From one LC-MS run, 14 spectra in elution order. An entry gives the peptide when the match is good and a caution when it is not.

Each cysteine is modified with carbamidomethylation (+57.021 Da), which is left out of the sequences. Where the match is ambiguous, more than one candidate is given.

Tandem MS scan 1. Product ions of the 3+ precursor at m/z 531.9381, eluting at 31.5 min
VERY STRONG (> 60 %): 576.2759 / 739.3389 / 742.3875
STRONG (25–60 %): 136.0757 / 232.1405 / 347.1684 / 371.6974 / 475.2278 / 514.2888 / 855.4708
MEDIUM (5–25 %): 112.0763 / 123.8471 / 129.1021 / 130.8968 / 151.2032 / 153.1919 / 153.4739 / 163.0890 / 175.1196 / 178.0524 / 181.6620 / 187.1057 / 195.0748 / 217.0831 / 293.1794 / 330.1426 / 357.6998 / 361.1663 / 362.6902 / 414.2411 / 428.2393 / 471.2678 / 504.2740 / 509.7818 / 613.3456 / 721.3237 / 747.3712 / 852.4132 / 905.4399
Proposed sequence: KRGEAAEIYTQN[Deamidated]GR
Confidence: 99%
Formula: C66H108N22O24
Peak assignments:
b7 742.39
y6 739.34
y5 576.28
y2 232.14
y4 475.23
imm(Y) 136.08
b7^2+ 371.70
y3 347.17
b8 855.47
y1 175.12
y6-H2O 721.32
b6 613.35
y6-H2O^2+ 361.17
y3-NH3 330.14
b8^2+ 428.24
b7-H2O^2+ 362.69
b4 471.27

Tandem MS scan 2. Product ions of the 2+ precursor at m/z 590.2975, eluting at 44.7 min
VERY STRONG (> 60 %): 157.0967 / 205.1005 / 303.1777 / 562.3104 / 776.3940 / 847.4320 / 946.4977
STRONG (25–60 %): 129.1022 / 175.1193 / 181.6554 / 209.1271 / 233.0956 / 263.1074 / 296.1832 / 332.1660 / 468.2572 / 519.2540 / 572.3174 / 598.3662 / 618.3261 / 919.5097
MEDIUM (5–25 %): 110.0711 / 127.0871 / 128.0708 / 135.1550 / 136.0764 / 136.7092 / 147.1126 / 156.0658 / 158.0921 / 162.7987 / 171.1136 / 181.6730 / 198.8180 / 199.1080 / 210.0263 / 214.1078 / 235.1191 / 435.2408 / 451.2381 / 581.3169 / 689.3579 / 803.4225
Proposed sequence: TMVASAVTDQR as its M+1 isotope
Confidence: 99%
Formula: C47H83N15O18S
Peak assignments:
a2 205.10
y7 776.39
y2 303.18
y9 946.50
y8 847.43
b2 233.10
y1 175.12
y4 519.25
y5 618.33
b3 332.17
y6 689.36
y1-NH3 158.09
internal VA 171.11

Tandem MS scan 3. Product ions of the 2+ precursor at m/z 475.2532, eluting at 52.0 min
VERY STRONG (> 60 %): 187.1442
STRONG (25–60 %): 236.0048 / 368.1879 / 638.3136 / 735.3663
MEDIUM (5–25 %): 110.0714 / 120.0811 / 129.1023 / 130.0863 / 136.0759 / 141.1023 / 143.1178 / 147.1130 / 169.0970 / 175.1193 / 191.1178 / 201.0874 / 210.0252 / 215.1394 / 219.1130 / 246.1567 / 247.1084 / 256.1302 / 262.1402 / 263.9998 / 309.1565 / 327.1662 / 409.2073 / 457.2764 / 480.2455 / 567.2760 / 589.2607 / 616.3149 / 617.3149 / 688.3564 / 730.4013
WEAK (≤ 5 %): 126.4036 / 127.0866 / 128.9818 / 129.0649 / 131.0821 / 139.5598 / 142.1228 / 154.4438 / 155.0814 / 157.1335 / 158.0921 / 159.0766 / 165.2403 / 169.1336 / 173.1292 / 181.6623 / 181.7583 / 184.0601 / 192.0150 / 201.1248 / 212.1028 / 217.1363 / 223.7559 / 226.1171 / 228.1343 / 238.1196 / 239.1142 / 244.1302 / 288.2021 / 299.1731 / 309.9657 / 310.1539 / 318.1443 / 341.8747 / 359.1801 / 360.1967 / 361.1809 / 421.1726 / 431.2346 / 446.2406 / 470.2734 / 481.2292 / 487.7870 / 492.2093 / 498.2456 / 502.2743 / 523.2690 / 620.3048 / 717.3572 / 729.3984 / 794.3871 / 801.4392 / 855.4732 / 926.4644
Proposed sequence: TIPASAFDK
Confidence: 99%
Formula: C43H68N10O14
Peak assignments:
a2 187.14
y7 735.37
y7^2+ 368.19
y6 638.31
y5 567.28
imm(F) 120.08
y3 409.21
internal AF-CO 191.12
internal PA-CO 141.10
internal PASAFD 589.26
internal PA 169.10
b2 215.14
y1-H2O 129.10
internal PASA 327.17
y2 262.14
y4 480.25
internal AF 219.11
y1 147.11
internal PAS 256.13
y1-NH3 130.09
internal SAFD 421.17
y7-H2O^2+ 359.18
y7-H2O 717.36
y6-H2O 620.30
internal PAS-H2O 238.12
internal AS-CO 131.08
internal AS 159.08
y2-H2O 244.13

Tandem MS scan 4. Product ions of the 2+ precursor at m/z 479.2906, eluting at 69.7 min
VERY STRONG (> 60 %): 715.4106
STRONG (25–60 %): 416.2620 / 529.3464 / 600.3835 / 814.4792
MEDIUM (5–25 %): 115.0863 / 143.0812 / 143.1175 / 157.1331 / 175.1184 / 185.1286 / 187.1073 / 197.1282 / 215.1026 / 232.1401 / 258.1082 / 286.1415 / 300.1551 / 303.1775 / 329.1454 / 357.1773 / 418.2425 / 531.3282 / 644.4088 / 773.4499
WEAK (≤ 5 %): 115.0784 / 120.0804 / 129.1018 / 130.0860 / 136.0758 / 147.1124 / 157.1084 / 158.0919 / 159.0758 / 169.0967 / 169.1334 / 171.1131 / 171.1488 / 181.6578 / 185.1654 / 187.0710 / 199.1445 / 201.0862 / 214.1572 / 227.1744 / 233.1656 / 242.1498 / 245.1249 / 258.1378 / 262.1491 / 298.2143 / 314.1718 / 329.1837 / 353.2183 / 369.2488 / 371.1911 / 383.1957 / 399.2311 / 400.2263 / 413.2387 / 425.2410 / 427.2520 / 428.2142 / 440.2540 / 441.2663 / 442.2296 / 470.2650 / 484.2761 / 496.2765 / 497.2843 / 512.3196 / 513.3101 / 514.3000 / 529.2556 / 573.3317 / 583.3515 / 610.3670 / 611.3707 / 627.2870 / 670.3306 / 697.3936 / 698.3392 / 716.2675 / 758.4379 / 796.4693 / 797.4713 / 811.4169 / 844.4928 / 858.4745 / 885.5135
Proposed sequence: LAELLGVSR
Confidence: 90%
Formula: C42H76N12O13
Peak assignments:
y4 418.24
y5 531.33
y1 175.12
y7 773.45
b2 185.13
y6 644.41
a2 157.13
b3 314.17
y8 844.49
y1-NH3 158.09
y4-H2O 400.23
y5-H2O 513.31
y2 262.15
y5-NH3 514.30
y2-NH3 245.12
y1-H2O 157.11
b4 427.25

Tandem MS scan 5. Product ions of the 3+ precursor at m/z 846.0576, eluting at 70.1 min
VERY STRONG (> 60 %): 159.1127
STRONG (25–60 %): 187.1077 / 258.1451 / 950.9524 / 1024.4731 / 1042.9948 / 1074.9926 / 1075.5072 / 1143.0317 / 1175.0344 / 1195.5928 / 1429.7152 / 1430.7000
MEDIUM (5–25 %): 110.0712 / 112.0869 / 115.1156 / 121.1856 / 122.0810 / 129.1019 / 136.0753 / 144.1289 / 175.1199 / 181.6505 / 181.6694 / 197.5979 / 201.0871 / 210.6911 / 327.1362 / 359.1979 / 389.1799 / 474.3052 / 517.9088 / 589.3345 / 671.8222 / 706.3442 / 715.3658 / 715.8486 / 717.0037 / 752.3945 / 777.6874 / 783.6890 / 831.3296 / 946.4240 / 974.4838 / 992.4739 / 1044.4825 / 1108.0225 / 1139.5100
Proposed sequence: SVAETM[Oxidation]GNYHPHGDASIYDSLVR as its M+1 isotope
Confidence: 99%
Formula: C108H163N31O38S
Peak assignments:
a2 159.11
y21^2+ 1175.03
y19^2+ 1074.99
y13 1429.72
y17^2+ 950.95
y21-CH4SO^2+ 1143.03
b2 187.11
y19-CH4SO^2+ 1042.99
y18^2+ 1024.47
y11 1195.59
b3 258.15
y4 474.31
internal AE 201.09
y13^2+ 715.37
y5 589.33
y1 175.12
y20^2+ 1139.51
y18-CH4SO^2+ 992.47
y21^3+ 783.69
y6 752.39
imm(Y) 136.08
y13-H2O^2+ 706.34
imm(H) 110.07
imm(R-NH3) 112.09

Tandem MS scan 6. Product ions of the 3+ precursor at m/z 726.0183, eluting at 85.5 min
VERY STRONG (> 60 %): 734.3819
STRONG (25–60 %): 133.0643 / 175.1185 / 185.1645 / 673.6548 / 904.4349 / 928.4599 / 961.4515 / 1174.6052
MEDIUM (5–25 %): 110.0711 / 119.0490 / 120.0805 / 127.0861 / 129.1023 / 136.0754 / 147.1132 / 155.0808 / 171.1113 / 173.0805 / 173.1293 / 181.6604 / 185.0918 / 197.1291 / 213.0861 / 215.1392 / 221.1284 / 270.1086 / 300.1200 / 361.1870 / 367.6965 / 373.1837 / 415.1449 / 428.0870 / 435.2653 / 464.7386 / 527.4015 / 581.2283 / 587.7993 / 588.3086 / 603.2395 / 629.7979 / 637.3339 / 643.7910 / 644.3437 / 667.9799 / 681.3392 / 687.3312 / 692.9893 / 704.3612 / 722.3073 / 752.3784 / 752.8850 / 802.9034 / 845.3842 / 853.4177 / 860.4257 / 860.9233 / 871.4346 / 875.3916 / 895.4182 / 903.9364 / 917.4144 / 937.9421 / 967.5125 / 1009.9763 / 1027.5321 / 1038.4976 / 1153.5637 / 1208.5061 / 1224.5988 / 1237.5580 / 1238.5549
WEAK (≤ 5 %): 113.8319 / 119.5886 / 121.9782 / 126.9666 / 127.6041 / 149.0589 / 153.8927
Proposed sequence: VGPDSDTSEIFVGHPLYADR as its M+1 isotope
Confidence: 99%
Formula: C96H143N25O33
Peak assignments:
y6 734.38
y8 928.46
y18^3+ 673.65
y16^2+ iso1 904.43
y17^2+ 961.45
y1 175.12
y10 1174.61
y14^2+ 802.90
y9 1027.53
y16^2+ 903.94
internal PD 213.09
imm(F) 120.08
y13^2+ iso1 752.89
y13^2+ 752.38
y11^2+ 644.34
internal GPD 270.11
y15^2+ iso1 860.92
internal PDSD 415.14
internal GP-CO 127.09
y7 871.43
y18^2+ 1009.98
imm(H) 110.07
y10^2+ 587.80
y6^2+ 367.70
y15^2+ 860.43
y5 637.33
imm(Y) 136.08
internal PD-CO 185.09
y8^2+ 464.74
y19^2+ 1038.50
a2 129.10
internal PDS 300.12
y16-NH3^2+ 895.42
y7-H2O 853.42
internal GP 155.08
y3 361.19

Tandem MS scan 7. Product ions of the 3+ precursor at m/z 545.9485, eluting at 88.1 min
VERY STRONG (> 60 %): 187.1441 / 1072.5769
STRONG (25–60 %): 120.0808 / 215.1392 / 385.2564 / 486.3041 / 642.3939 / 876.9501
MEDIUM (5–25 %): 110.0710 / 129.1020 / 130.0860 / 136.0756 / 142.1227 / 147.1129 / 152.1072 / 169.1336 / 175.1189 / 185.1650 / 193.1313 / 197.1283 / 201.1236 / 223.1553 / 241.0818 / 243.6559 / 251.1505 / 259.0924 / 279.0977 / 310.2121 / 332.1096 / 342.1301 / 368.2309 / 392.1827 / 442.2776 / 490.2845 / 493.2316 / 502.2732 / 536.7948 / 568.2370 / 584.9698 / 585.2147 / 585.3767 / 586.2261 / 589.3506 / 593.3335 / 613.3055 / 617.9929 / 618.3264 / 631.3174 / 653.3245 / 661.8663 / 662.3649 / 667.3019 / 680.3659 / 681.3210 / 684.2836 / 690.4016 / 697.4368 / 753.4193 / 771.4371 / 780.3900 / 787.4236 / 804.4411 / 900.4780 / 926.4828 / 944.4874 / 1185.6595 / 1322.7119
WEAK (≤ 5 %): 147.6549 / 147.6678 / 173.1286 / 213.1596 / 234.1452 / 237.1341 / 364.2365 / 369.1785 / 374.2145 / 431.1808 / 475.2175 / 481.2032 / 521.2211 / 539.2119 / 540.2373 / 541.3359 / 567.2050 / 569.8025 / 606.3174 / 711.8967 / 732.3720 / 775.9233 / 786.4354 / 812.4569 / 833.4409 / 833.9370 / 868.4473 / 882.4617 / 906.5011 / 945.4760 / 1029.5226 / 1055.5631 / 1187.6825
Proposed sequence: TIYDLEEEGVTPLR as its M+1 isotope
Confidence: 99%
Formula: C72H115N17O26
Peak assignments:
a2 187.14
y4 486.30
y6 642.39
y3 385.26
b2 215.14
y1 175.12
y7 771.44
y8 900.48
imm(Y) 136.08
b4 493.23
b2-H2O 197.13
y5 585.38
y3-NH3 368.23
internal IYD 392.18
y7-H2O 753.42
y4^2+ 243.66
y3^2+ 193.13
y8-H2O 882.46
b4-H2O 475.22
y9 1029.52
internal YDLE 521.22
b5 606.32

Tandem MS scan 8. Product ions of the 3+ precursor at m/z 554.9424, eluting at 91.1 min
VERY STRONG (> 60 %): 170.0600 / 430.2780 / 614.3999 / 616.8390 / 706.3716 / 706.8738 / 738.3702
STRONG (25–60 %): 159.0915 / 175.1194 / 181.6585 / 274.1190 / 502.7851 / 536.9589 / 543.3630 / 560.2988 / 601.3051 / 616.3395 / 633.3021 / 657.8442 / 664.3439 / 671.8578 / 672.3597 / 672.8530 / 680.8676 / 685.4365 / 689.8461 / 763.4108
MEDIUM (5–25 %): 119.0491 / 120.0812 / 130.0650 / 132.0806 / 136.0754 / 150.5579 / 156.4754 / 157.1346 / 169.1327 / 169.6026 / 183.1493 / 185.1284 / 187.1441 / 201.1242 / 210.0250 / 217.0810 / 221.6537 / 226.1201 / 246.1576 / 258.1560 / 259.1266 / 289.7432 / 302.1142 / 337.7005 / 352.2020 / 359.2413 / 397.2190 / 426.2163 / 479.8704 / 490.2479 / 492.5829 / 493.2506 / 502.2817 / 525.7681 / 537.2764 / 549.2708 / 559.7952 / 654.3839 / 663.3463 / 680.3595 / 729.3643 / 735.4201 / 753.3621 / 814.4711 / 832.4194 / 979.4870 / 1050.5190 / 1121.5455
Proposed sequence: WPLGEIDRPFEM[Oxidation]R as its M+1 isotope
Confidence: 75%
Also possible: something unlisted (25%)
Peak assignments:
y12^2+ 738.37
y12-CH4SO^2+ iso1 706.87
y12-CH4SO^2+ 706.37
imm(W) 159.09
y10^2+ 633.30
y10-CH4SO^2+ 601.31
y1 175.12
y11-CH4SO^2+ 657.84
y11^2+ 689.85
imm(F) 120.08
y12^3+ 492.58
y6^2+ 426.22
y12-H2O^2+ 729.36
y2-CH4SO 258.16
b3 397.22

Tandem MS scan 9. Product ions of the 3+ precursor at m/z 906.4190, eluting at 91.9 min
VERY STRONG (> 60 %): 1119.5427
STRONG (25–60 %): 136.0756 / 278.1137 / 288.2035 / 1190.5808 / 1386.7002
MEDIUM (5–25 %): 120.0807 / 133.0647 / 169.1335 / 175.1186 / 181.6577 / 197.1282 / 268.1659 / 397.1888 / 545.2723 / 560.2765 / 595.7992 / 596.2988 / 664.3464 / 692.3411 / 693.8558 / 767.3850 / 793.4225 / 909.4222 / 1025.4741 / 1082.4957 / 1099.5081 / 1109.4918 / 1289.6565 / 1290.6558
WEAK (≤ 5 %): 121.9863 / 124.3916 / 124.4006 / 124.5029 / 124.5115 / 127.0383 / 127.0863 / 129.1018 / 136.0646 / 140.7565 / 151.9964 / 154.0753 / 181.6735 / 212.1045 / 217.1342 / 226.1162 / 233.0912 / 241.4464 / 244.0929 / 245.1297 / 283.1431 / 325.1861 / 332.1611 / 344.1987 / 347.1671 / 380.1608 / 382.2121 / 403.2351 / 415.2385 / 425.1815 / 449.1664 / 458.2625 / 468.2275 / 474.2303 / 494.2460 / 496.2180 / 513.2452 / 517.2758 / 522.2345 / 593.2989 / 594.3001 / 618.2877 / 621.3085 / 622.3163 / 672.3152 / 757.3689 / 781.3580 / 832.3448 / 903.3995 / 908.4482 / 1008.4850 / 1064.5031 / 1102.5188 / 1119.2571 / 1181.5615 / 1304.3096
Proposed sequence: LFSGQVGTGCGPASSEVGPFYCPVDK as its M+1 isotope
Confidence: 75%
Also possible: something unlisted (25%)
Peak assignments:
imm(Y) 136.08
imm(F) 120.08
y9 1082.50
y8 1025.47
y4 458.26
y6 781.36
y5 618.29
y10 1181.56
y8^2+ 513.25
b11 1064.50
y1-H2O 129.10

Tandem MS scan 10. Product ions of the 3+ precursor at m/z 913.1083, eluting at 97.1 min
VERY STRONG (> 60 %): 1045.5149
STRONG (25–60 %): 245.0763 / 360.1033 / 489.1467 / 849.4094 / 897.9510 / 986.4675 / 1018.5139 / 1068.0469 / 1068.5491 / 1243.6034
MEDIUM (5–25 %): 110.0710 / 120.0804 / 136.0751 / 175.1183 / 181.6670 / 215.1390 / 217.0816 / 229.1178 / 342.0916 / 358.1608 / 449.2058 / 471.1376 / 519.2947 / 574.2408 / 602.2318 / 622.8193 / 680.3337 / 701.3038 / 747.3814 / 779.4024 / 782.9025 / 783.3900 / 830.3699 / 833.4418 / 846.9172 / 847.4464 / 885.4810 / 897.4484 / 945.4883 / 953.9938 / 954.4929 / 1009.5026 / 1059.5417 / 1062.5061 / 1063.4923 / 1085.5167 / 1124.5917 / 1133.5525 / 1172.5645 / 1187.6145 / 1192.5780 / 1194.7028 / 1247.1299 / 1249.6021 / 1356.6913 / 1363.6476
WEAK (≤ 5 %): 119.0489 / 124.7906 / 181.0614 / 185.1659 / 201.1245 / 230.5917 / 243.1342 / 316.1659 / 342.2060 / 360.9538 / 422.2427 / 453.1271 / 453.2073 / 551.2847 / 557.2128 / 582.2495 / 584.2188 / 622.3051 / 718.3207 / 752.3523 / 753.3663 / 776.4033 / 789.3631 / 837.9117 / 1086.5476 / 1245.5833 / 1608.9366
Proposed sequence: DEDELVELTQAHLASVHPGLEYDR as its M+1 isotope
Confidence: 99%
Formula: C118H182N32O43
Peak assignments:
y7 849.41
y19^2+ iso1 1068.55
y18^2+ 1018.51
b4 489.15
b2 245.08
y19^2+ 1068.05
b3 360.10
y11 1243.60
y8 986.47
y16^2+ iso1 897.95
y17^2+ iso1 954.49
internal DEL 358.16
y1 175.12
y16^2+ 897.45
b5 602.23
y20^2+ 1124.59
y17^2+ 953.99
y10 1172.56
y13^2+ 747.38
y12 1356.69
a2 217.08
y14^2+ 782.90
b6 701.30
y18-H2O^2+ 1009.50
y17-NH3^2+ 945.49
imm(H) 110.07
imm(Y) 136.08
b4-H2O 471.14
b3-H2O 342.09
y15^2+ 846.92
y19-NH3^2+ 1059.54
b21-H2O^2+ 1133.55
internal LT 215.14
internal VE 229.12
y6 752.35
y3 453.21
y11^2+ 622.31
y4 582.25
y15-H2O^2+ 837.91
internal EL 243.13
b5-H2O 584.22
internal VE-CO 201.12

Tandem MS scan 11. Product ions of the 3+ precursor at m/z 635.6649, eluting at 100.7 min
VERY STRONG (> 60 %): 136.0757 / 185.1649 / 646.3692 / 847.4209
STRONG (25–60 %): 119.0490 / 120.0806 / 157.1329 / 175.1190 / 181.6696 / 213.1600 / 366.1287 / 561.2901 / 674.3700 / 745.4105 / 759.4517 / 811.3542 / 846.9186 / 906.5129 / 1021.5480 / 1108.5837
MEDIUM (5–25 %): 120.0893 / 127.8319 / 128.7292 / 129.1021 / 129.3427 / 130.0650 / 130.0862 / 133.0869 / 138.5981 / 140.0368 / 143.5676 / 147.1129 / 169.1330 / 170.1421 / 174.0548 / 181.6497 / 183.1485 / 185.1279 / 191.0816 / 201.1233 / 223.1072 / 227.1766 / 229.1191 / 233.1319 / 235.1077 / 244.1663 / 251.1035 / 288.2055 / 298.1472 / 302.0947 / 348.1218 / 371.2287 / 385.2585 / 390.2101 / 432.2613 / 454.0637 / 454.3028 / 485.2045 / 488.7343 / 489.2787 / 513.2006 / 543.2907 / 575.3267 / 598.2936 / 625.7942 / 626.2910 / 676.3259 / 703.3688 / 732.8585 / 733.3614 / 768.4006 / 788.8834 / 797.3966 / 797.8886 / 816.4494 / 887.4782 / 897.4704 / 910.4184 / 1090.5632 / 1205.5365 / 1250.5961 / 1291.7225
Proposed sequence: LVVELTPDEAAALGDELK and a sodium ion in place of a proton (+21.982 Da), position not fixed by the fragments
Confidence: 90%
Peak assignments:
y16^2+ iso1 847.42
a2 185.16
y5 561.29
y16^2+ 846.92
b2 213.16
y7 745.41
y6 674.37
y12 1250.60
y12^2+ iso1 626.29
y15^2+ 797.40
y8 816.45
y9 887.48
y13^2+ 676.33
y14^2+ iso1 733.36
y14^2+ 732.86
y12^2+ 625.79
y15-NH3^2+ 788.88
y3-H2O 371.23
y1 147.11
y1-H2O 129.10
y1-NH3 130.09

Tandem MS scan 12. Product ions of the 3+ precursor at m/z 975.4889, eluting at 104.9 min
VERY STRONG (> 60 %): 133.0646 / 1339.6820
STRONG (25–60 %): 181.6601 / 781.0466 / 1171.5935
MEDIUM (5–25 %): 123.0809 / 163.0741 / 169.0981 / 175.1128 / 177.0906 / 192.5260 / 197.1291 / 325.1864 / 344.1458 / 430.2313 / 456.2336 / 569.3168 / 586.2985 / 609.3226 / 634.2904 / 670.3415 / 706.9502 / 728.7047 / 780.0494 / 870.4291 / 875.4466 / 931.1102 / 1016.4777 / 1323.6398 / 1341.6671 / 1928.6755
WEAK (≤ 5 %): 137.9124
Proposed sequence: LDDVTETLEPVQMLPAPAQGALAVECR as its M+1 isotope
Confidence: 60%
Also possible: something unlisted (40%)
Peak assignments:
y13 1339.68
y11 1171.59
y11^2+ 586.30
internal PVQ 325.19
y8 875.45
y13^2+ 670.34
b9 1016.48
b3 344.15
b12-NH3 1323.64
y5 634.29

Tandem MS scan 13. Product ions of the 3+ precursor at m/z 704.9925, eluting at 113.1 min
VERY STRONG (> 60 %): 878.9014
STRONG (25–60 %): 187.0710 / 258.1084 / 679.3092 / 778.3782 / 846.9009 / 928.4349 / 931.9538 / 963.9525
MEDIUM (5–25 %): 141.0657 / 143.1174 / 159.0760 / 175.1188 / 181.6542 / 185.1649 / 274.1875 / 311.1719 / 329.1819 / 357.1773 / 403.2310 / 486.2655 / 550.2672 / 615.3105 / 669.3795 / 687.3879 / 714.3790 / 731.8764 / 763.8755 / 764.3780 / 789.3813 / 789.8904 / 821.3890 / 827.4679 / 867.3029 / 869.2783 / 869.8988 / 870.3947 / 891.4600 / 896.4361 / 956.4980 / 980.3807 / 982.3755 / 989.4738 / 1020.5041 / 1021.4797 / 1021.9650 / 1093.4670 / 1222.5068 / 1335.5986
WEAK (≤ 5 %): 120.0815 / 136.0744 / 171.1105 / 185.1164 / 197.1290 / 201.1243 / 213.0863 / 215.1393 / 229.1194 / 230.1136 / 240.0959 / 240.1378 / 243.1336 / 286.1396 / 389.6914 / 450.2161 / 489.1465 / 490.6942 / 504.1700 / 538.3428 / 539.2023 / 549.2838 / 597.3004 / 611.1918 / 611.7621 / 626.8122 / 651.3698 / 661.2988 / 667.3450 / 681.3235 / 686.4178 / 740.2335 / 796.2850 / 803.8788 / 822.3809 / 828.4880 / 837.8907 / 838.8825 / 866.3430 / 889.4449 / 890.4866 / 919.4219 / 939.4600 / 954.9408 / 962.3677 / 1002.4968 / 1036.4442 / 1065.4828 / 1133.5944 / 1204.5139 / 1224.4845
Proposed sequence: ADAVDDEELLELVEM[Oxidation]EVR plus a sodium ion in place of a proton (+21.982 Da), site not determined
Confidence: 90%
Peak assignments:
y14^2+ 878.90
y14-CH4SO^2+ 846.90
y5 679.31
y15^2+ 928.43
y16^2+ 963.95
b3 258.11
y6 778.38
b2 187.07
y16-CH4SO^2+ 931.95
b11 1222.51
y5-CH4SO 615.31
y7 891.46
y15-CH4SO^2+ 896.44
y13^2+ 821.39
b9 980.38
y2 274.19
y17^2+ 1021.48
y4 550.27
y6-CH4SO 714.38
a2 159.08
y8 1020.50
y1 175.12
b10 1093.47
b8 867.30
y12^2+ iso1 764.38
a4 329.18
y12^2+ 763.88
y7-CH4SO 827.47
y12-CH4SO^2+ 731.88
y14-NH3^2+ 870.39
y4-CH4SO 486.27
y3 403.23
y14-H2O^2+ 869.90
b12 1335.60
b4 357.18
y17-CH4SO^2+ 989.47
internal EL 243.13
y8-H2O 1002.50
y9 1133.59
y5-H2O 661.30
y6^2+ 389.69
y16-H2O^2+ 954.94
y15-H2O^2+ 919.42
b11-H2O 1204.51
internal DAV 286.14
internal EL-CO 215.14
b9-H2O 962.37
a3 230.11
internal VE 229.12
b3-H2O 240.10
internal VE-CO 201.12

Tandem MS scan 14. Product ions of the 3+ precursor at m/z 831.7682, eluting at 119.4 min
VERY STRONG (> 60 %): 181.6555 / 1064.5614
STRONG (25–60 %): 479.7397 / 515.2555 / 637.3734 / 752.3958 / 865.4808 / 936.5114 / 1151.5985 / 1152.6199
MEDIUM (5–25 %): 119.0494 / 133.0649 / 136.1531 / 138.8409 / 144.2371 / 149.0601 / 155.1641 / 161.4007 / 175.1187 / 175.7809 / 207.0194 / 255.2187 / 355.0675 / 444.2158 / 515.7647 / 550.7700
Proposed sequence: AAM[Oxidation]LGGDLAAAAAAGLSGAALDTFTLR as its M+1 isotope
Confidence: 90%
Formula: C107H178N30O36S
Peak assignments:
y10 1064.56
y11 1151.60
y5 637.37
y6 752.40
y7 865.48
y8 936.51
y1 175.12

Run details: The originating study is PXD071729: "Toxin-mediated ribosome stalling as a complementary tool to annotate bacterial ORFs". Sample origin: Mycobacterium tuberculosis H37Rv. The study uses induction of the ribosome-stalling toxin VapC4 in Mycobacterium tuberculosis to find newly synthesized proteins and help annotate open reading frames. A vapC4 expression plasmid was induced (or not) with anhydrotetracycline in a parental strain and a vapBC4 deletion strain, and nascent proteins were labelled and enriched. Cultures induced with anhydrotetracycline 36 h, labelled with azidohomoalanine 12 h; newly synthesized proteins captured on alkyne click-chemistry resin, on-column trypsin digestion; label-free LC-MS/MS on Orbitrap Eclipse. Peptides were generated by digestion with trypsin. Data were collected on Orbitrap Eclipse.